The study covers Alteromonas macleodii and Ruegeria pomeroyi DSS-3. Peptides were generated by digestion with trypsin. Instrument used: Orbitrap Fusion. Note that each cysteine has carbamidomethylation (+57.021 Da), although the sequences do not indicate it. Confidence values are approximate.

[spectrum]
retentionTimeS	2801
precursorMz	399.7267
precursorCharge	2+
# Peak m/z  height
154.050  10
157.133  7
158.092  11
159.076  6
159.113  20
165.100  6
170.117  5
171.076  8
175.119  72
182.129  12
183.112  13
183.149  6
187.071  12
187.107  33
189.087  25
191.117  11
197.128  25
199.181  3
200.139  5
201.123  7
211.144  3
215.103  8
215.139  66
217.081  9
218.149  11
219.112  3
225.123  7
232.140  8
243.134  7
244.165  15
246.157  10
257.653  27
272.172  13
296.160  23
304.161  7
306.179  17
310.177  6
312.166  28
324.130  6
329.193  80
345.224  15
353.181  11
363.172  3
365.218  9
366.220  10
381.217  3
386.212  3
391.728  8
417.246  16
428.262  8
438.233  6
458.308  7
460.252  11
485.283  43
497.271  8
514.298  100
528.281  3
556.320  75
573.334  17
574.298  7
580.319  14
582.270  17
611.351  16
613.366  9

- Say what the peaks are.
  y1 +R 175.119
y2 +G 232.140
y3 +P 329.193
y4 +V 428.262
y5 +G 485.283
y6 +A 556.320
b2 +EI 243.134
y1-17 158.092
y3-17 312.166
b2-18 225.123
b3-18 296.160
b4-18 353.181
a2 215.139
int VP 197.128

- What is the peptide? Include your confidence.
  EIAGVPGR
Confidence in the match: 0.99
Probably mixed in: ADHPGAAIDVAR (3+, m/z 398.21): b2 187.071, y2 246.157, b3 324.130, y3 345.224, y4 460.252, y5 573.334